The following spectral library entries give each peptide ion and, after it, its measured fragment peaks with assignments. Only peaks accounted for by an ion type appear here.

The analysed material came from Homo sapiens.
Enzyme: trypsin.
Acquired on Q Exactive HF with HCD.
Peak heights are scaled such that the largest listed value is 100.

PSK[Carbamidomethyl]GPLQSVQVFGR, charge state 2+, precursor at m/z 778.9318
120.081(6) = immonium F
157.097(5) = a2
175.119(22) = y1
183.150(8) = int. PL-28
200.140(15) = int. VQ-28
211.144(3) = int. PL
228.134(9) = int. VQ
232.140(12) = y2
273.155(8) = int. SK[Carbamidomethyl]
353.182(3) = b3-17
370.209(14) = b3
379.208(20) = y3
410.205(3) = b4-17
427.232(11) = b4
478.277(9) = y4
606.336(16) = y5
609.373(6) = a6
637.365(5) = b6
686.888(47) = y12^2
721.401(10) = y13-18^2
730.406(19) = y13^2
765.422(6) = b7
769.922(9) = parent-18^2
770.421(10) = parent-17^2
792.438(45) = y7
920.491(30) = y8
1033.580(7) = y9
1130.634(60) = y10
1170.633(5) = y11-17
1187.653(100) = y11
1372.764(3) = y12
P(correct): 90%

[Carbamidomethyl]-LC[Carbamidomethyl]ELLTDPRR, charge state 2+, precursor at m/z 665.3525
102.055(9) = immonium E
112.087(8) = immonium R-17
143.118(74) = a1
158.093(6) = y1-17
175.119(61) = y1
254.160(8) = int. PR
290.081(7) = int. C[Carbamidomethyl]E
303.149(8) = a2
331.143(18) = b2
403.164(9) = int. C[Carbamidomethyl]EL
410.262(9) = y3-18
411.246(25) = y3-17
428.273(100) = y3
460.185(39) = b3
545.274(5) = a4
573.269(30) = b4
580.298(8) = y9^2
644.344(7) = y5
656.840(7) = parent-17^2
757.432(6) = y6
982.534(5) = y8-17
999.552(6) = y8
P(correct): 90%